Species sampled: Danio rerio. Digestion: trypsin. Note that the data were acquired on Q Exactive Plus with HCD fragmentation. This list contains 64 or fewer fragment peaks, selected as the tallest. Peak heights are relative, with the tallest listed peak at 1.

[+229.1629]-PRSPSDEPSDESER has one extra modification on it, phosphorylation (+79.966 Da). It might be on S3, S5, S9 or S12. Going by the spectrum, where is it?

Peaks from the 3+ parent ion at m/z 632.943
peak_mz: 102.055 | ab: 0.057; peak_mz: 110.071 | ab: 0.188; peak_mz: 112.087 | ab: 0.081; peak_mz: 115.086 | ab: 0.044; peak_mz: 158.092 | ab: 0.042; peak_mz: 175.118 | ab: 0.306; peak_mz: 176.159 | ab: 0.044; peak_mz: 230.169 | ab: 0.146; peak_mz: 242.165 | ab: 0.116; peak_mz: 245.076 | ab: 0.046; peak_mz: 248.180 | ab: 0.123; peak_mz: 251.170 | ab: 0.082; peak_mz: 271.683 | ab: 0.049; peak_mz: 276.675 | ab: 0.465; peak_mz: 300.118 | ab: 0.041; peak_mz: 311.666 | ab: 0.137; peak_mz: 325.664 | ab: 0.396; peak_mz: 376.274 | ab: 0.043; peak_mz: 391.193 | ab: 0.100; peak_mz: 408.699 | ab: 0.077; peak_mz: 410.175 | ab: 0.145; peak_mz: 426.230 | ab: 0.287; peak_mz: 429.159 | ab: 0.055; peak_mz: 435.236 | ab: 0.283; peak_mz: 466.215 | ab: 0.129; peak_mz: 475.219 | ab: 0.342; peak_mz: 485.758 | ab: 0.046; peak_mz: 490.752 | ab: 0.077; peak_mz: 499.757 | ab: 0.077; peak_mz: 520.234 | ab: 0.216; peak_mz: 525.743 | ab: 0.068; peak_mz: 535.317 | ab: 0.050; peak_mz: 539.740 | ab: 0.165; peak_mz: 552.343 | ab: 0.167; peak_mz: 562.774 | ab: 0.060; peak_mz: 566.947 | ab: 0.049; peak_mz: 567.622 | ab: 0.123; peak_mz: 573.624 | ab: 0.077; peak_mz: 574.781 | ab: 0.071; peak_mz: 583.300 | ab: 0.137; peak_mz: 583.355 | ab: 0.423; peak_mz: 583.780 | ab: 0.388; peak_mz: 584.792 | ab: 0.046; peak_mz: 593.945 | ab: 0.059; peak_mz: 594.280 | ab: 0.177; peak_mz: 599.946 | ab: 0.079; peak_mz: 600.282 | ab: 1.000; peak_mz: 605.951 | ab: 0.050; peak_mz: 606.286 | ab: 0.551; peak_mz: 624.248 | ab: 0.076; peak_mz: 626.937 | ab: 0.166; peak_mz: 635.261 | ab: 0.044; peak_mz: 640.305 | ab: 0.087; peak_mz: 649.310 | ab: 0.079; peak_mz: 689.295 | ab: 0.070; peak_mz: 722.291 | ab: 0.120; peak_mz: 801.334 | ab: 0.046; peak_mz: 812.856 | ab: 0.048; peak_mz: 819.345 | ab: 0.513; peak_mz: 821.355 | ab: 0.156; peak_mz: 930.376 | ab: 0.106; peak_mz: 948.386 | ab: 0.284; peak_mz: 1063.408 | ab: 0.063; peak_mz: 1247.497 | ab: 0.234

For b3 2+ at 325.664, y11 2+ at 624.248 and y11 at 1247.497, S3 gives a match and placement on S5 gives none. There is a fit between b3 2+ at 325.664, b6 2+ at 475.219 and y7 at 819.345 and S3, and none between b3 2+ at 325.664, b6 2+ at 475.219 and y7 at 819.345 and S9. Placement on S3 fits b3 2+ at 325.664, b6 2+ at 475.219 and y7 at 819.345; placement on S12 does not. The modification sits at S3, so the peptide is [+229.1629]-PRS[+79.9663]PSDEPSDESER.

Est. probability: 99%
Marked peaks: immonium E = 102.055; immonium R-NH3 = 112.087; y1-NH3 = 158.092; y1 = 175.118; cleaved tag = 230.169; b2 2+ = 242.165; internal DE = 245.076; b3-H3PO4 2+ = 276.675; internal PSD = 300.118; b3 2+ = 325.664; y3 = 391.193; b5-H2O 2+ = 408.699; y7 2+ = 410.175; b6-H3PO4 2+ = 426.230; internal PSDE = 429.159; b6-H2O 2+ = 466.215; b6 2+ = 475.219; b7-H3PO4 2+ = 490.752; y4 = 520.234; b7 2+ = 539.740; b3-H3PO4 = 552.343; p-H3PO4 3+ = 600.282; y11 2+ = 624.248; p-H2O 3+ = 626.937; y5 = 635.261; b10-H3PO4 2+ = 640.305; b10 2+ = 689.295; y6 = 722.291; y7-H2O = 801.334; y7 = 819.345; y8-H2O = 930.376; y8 = 948.386; y9 = 1063.408; y11 = 1247.497